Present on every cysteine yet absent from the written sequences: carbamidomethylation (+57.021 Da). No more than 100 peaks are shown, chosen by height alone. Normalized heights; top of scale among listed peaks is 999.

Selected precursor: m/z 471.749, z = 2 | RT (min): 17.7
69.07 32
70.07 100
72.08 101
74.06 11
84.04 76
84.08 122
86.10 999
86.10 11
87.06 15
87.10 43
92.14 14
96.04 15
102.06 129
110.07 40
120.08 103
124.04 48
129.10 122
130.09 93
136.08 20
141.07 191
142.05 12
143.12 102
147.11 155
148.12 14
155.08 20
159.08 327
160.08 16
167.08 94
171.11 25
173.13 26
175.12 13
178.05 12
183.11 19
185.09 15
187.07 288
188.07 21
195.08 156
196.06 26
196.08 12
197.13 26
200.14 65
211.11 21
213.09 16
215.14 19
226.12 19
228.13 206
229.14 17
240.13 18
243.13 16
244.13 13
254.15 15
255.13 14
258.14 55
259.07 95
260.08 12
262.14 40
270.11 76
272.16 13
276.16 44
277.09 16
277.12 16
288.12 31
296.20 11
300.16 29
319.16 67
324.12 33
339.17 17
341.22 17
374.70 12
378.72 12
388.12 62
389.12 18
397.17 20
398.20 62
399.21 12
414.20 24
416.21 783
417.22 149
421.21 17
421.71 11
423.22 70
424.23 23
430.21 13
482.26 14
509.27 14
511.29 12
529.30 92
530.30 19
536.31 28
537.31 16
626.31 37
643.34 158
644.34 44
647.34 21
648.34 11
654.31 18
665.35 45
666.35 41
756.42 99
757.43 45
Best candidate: GEINIPGDK
Estimated probability: 99%
Other possibilities: n/a
Modified residues: none | Calculated monoisotopic mass: 941.4818 Da | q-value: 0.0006 | Organism: Acetivibrio thermocellus | Neutral mass: 941.483 Da
Assigned peaks:
imm. P	70.07
imm. E-H2O	84.04
imm. K-NH3	84.08
imm. L/I	86.10
imm. N	87.06
imm. L/I isotope	87.10
imm. E	102.06
y1-H2O	129.10
y1-NH3	130.09
y1	147.11
y1 isotope	148.12
internal PG	155.08
a2	159.08
a2 isotope	160.08
b2	187.07
b2 isotope	188.07
internal IN-CO	200.14
internal EI-CO	215.14
internal IN	228.13
internal IN isotope	229.14
internal EI	243.13
y2-H2O	244.13
y2	262.14
internal PGD	270.11
a3	272.16
b3	300.16
y3	319.16
internal INI	341.22
y7 2+	378.72
b4-NH3	397.17
y4-H2O	398.20
y4-H2O isotope	399.21
b4	414.20
y4	416.21
y4 isotope	417.22
b5-H2O	509.27
y5-H2O	511.29
y5	529.30
y5 isotope	530.30
y6-NH3	626.31
y6	643.34
y6 isotope	644.34
y7	756.42
y7 isotope	757.43

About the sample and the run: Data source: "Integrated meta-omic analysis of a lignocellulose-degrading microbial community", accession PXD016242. Experimental condition: organism: SEM1b microbial consortium (Ruminiclostridium thermocellum, Coprothermobacter proteolyticus, Methanothermobacter thermautotrophicus and others); material: cells from culture; medium: spruce cellulose medium; time: 38 h. Digestion protease: trypsin. MS/MS on Q Exactive, fragmentation by HCD.